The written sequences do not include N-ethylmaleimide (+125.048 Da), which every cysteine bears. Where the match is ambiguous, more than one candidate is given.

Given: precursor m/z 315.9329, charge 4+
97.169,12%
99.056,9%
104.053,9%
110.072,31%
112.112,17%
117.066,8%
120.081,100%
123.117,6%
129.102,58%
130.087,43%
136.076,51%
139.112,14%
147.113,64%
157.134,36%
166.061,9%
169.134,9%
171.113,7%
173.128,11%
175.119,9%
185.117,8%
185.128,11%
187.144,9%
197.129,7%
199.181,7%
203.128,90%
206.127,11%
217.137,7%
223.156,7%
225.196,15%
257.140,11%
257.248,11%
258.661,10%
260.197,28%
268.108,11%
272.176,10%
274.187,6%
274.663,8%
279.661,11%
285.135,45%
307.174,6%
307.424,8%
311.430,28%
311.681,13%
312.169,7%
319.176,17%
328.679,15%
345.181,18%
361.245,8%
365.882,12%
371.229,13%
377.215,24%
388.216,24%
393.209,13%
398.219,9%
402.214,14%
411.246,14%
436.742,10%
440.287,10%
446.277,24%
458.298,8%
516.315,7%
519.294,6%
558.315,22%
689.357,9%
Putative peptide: FHINKYPTLK
Match confidence: secure, 99%
Lower-ranked matches: none
Mods: none
Elemental formula: C61H93N15O14
Monoisotopic mass: 1259.7026 Da
Precursor error: -0.1 ppm
Residues whose order the peaks leave open: F1-H2, N4-Y6
Ion assignments: y1 at 147.113, y2 at 260.197, y3 at 361.245, y4 at 458.298, b2 at 285.135, b3 at 398.219, b6++ at 402.214, y1-H2O at 129.102, y1-NH3 at 130.087, y4-H2O at 440.287, b5-NH3++ at 312.169, b6-H2O++ at 393.209, a2 at 257.140, precursor-H2O++++ at 311.430, int(INKY) at 519.294, H immonium at 110.072, F immonium at 120.081, Y immonium at 136.076, precursor-H2O++++ isotope at 311.681

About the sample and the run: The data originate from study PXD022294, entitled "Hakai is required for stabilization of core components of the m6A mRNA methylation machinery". organism=Drosophila melanogaster. The digesting enzyme was trypsin. Setup: Q Exactive Plus, HCD.